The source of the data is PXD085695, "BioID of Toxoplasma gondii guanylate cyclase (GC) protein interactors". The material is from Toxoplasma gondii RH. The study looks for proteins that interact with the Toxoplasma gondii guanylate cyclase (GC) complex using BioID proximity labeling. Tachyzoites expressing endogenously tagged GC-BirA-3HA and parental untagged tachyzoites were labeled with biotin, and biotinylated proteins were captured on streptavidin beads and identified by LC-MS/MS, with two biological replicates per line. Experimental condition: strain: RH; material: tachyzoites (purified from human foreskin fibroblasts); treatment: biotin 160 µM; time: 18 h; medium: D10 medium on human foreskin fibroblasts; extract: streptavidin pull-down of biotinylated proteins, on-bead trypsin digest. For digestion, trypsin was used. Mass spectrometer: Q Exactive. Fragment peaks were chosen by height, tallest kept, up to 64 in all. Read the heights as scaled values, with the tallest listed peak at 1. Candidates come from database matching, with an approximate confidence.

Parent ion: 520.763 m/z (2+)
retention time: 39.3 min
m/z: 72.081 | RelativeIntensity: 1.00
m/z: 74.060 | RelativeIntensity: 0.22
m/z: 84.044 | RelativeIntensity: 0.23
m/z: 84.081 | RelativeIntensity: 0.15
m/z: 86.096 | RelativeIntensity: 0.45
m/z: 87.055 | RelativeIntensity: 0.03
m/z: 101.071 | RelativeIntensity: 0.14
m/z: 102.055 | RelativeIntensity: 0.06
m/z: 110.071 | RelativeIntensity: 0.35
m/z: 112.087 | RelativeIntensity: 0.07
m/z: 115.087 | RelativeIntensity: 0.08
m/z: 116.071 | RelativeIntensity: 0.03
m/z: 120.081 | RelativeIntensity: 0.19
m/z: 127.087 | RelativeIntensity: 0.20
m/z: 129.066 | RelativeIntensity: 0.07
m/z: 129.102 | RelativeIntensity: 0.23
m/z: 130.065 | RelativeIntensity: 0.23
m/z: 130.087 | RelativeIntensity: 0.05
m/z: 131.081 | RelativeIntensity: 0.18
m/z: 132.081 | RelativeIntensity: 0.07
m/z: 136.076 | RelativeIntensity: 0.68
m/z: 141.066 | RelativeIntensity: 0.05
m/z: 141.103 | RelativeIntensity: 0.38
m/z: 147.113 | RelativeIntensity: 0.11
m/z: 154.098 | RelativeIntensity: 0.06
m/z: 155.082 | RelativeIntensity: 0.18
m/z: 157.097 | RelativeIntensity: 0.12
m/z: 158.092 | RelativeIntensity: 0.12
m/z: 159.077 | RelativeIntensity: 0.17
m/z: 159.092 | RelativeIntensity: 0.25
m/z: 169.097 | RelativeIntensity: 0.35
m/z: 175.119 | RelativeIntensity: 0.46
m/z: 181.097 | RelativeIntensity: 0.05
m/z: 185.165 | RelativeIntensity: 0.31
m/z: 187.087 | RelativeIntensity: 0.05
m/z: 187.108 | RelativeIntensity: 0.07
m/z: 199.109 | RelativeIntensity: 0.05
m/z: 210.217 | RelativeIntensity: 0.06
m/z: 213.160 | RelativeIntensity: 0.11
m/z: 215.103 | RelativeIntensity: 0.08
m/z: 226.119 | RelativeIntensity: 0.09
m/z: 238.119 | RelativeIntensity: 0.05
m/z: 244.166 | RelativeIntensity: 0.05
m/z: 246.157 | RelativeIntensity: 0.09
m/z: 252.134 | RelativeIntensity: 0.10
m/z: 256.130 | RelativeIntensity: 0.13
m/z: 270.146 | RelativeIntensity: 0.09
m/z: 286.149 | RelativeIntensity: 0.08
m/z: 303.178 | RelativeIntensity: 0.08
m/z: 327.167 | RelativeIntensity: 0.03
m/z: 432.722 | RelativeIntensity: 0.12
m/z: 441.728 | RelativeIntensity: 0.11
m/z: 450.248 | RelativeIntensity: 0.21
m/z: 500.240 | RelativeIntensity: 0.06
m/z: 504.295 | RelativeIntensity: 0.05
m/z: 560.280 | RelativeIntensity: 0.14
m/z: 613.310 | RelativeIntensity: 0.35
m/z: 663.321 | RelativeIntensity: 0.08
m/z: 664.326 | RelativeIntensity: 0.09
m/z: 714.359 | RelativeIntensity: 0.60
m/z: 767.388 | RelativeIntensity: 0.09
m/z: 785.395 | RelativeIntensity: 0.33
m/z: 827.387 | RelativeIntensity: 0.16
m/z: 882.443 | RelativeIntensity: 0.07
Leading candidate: TGPATYFQR
How sure: 0.99
PTMs: none | Formula: C47H69N13O14 | Theoretical neutral mass: 1039.5087 Da | Share of listed intensity explained: 46% | Taxon: Toxoplasma gondii | Measured neutral mass: 1039.511 Da | Order not fixed by the main ion series: T1-G2
Fragment ions:
ion	m/z
a1	74.060
Q-17 immonium	84.044
Q immonium	101.071
R-17 immonium	112.087
F immonium	120.081
a2	131.081
Y immonium	136.076
b2-18	141.066
y1-17	158.092
b2	159.077
y1	175.119
GPA internal	226.119
b3-18	238.119
PAT-18 internal	252.134
b3	256.130
PAT internal	270.146
y2-17	286.149
y2	303.178
b4	327.167
y7-18^2	432.722
y7^2	441.728
y3	450.248
y4	613.310
y5	714.359
y6-18	767.388
y6	785.395
y7	882.443